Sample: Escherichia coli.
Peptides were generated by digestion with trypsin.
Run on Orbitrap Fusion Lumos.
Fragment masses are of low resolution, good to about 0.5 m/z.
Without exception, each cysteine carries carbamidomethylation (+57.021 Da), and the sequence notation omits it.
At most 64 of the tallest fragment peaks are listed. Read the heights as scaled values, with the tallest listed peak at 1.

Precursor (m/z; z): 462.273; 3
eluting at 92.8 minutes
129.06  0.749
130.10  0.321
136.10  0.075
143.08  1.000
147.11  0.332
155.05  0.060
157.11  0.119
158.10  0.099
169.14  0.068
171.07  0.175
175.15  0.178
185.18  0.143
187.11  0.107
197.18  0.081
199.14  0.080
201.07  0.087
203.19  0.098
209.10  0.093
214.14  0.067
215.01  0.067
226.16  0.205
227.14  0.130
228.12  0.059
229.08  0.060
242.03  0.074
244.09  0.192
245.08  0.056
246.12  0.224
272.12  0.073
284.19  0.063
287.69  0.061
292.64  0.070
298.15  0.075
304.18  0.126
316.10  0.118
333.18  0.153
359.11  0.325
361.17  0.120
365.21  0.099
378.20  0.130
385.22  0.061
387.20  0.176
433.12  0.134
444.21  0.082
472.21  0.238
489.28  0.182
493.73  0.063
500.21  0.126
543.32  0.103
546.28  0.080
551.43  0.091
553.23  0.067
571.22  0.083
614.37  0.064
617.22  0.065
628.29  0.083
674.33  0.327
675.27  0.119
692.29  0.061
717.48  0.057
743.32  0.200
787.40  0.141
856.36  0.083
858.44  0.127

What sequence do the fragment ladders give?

Charge 3+ and m/z 462.273 put the neutral mass of the precursor at 1383.797 Da.

The y ladder begins at 19.018 (water plus a proton) and is read from the C-terminus:
y1 147.11: +128.09 = K/Q
y2 246.12: +99.01 = V
y3 359.11: +112.99 = L/I
y4 472.21: +113.10 = L/I
y5 543.32: +71.11 = A
y6 614.37: +71.05 = A
y7 743.32: +128.95 = E
y8 858.44: +115.12 = D
Last y -> MH+ (whole peptide): 526.36 = a gap, left open

b series (read from the N-terminus; start 1.007, a proton):
b2 171.07: +170.06 = possibly A + V, or G + L/I
b3 284.19: +113.12 = L/I

Given the precursor mass, the b ion at 284.19 and the y ion at 858.44 break bonds that are 243.18 apart: possibly D + K/Q, or E + N, or G + W, or R + S

That gives [170.06]L[243.18]DEAALLV(K/Q); these steps do not settle the rest. Each L may be isoleucine.

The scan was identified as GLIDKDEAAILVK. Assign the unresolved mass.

The gap of 170.06 is GL, calculated 170.106.
The gap of 243.18 is DK, calculated 243.122.
Its calculated mass is 1383.797 Da, and the precursor gives 1383.797.

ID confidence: high
Fragment assignments: 147.11 is y1; 246.12 is y2; 359.11 is y3; 472.21 is y4; 543.32 is y5; 272.12 is y5++; 614.37 is y6; 743.32 is y7; 858.44 is y8; 493.73 is y9++; 551.43 is y10++; 171.07 is b2; 284.19 is b3; 129.06 is y1-H2O; 229.08 is y2-NH3; 143.08 is a2